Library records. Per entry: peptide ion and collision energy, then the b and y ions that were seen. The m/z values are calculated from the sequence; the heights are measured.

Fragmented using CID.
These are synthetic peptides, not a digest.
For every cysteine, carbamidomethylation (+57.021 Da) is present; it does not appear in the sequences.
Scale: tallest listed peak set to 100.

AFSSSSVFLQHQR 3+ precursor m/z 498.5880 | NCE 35
mz 175.119 abund 1 = y1
mz 219.113 abund 100 = b2
mz 284.651 abund 1 = y4(2+)
mz 303.178 abund 4 = y2
mz 306.145 abund 11 = b3
mz 341.193 abund 3 = y5(2+)
mz 393.177 abund 2 = b4
mz 440.236 abund 6 = y3
mz 464.262 abund 6 = y7(2+)
mz 507.778 abund 17 = y8(2+)
mz 551.294 abund 42 = y9(2+)
mz 567.241 abund 1 = b6
mz 568.295 abund 5 = y4
mz 594.810 abund 49 = y10(2+)
mz 666.309 abund 1 = b7
mz 681.379 abund 3 = y5
mz 711.860 abund 23 = y12(2+)
mz 813.378 abund 1 = b8
mz 828.448 abund 1 = y6
mz 926.462 abund 1 = b9
mz 927.516 abund 1 = y7
mz 1014.548 abund 1 = y8
mz 1054.520 abund 1 = b10
mz 1101.580 abund 1 = y9

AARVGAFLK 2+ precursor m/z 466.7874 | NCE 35
mz 143.081 abund 1 = b2
mz 147.113 abund 16 = y1
mz 228.140 abund 1 = b5(2+)
mz 260.197 abund 13 = y2
mz 263.658 abund 1 = b6(2+)
mz 268.166 abund 1 = y5(2+)
mz 299.183 abund 7 = b3
mz 317.700 abund 1 = y6(2+)
mz 337.193 abund 4 = b7(2+)
mz 393.735 abund 1 = b8(2+)
mz 395.750 abund 3 = y7(2+)
mz 398.251 abund 2 = b4
mz 407.265 abund 6 = y3
mz 431.269 abund 5 = y8(2+)
mz 455.272 abund 3 = b5
mz 478.302 abund 1 = y4
mz 526.310 abund 16 = b6
mz 535.324 abund 10 = y5
mz 634.392 abund 9 = y6
mz 673.378 abund 80 = b7
mz 786.462 abund 100 = b8
mz 790.493 abund 1 = y7
mz 861.531 abund 1 = y8

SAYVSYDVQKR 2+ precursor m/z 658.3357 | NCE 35
mz 303.214 abund 2 = y2
mz 322.140 abund 26 = b3
mz 323.188 abund 3 = y5(2+)
mz 404.719 abund 2 = y6(2+)
mz 421.208 abund 6 = b4
mz 431.272 abund 7 = y3
mz 448.235 abund 14 = y7(2+)
mz 497.769 abund 29 = y8(2+)
mz 508.240 abund 4 = b5
mz 530.341 abund 21 = y4
mz 571.280 abund 1 = b10(2+)
mz 579.301 abund 64 = y9(2+)
mz 614.820 abund 4 = y10(2+)
mz 645.368 abund 21 = y5
mz 671.304 abund 1 = b6
mz 786.330 abund 3 = b7
mz 808.431 abund 33 = y6
mz 885.399 abund 2 = b8
mz 895.463 abund 100 = y7
mz 994.532 abund 25 = y8
mz 1013.457 abund 1 = b9
mz 1141.552 abund 1 = b10
mz 1157.595 abund 4 = y9

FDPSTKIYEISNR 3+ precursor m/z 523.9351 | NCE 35
mz 175.119 abund 1 = y1
mz 188.601 abund 1 = y3(2+)
mz 245.143 abund 1 = y4(2+)
mz 263.103 abund 15 = b2
mz 289.162 abund 1 = y2
mz 338.669 abund 1 = b6(2+)
mz 360.155 abund 1 = b3
mz 376.194 abund 3 = y3
mz 391.196 abund 1 = y6(2+)
mz 395.211 abund 1 = b7(2+)
mz 447.187 abund 1 = b4
mz 476.742 abund 1 = b8(2+)
mz 489.278 abund 2 = y4
mz 541.264 abund 1 = b9(2+)
mz 548.235 abund 1 = b5
mz 597.806 abund 1 = b10(2+)
mz 605.825 abund 3 = y10(2+)
mz 618.321 abund 2 = y5
mz 641.322 abund 1 = b11(2+)
mz 654.351 abund 100 = y11(2+)
mz 676.330 abund 1 = b6
mz 698.343 abund 1 = b12(2+)
mz 711.865 abund 4 = y12(2+)
mz 781.384 abund 1 = y6
mz 789.414 abund 1 = b7
mz 894.468 abund 1 = y7
mz 952.477 abund 1 = b8
mz 1081.520 abund 1 = b9